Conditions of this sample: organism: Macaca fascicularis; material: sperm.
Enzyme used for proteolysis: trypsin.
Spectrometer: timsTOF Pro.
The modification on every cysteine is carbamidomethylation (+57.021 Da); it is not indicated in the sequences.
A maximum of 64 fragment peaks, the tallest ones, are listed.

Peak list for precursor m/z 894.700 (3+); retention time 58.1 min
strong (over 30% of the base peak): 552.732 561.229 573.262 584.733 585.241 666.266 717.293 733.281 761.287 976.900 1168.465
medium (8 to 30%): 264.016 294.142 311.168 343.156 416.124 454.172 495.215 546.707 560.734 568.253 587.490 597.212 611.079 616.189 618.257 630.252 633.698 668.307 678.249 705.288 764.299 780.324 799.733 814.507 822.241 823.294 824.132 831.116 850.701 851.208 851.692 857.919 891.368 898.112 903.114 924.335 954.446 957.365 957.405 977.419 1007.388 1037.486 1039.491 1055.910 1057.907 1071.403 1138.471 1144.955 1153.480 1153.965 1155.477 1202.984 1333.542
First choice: DFNPVCGTDMITYPNECTLCM[Oxidation]K (fairly confident)
Formula: C111H172N28O39S5
Calculated monoisotopic mass: 2681.0940 Da
Backbone bonds with an ion: 11 of 21
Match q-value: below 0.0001
Order not fixed by the main ion series: D1-N3, P4-V5, G7-T8, D9-T12, E16-C17, T18-L19, M21-K22
Labelled peaks: y10++ at 666.266 | y9++ at 584.733 | b5 at 573.262 | y9 at 1168.465 | b6 at 733.281 | y19++ at 1153.480 | int(PVCGTD) at 630.252 | b8 at 891.368 | y3 at 454.172 | y2 at 294.142 | int(NPV) at 311.168 | y7 at 957.365 | y5 at 668.307 | b12-H2O at 1333.542 | y19-NH3++ at 1144.955 | y8 at 1071.403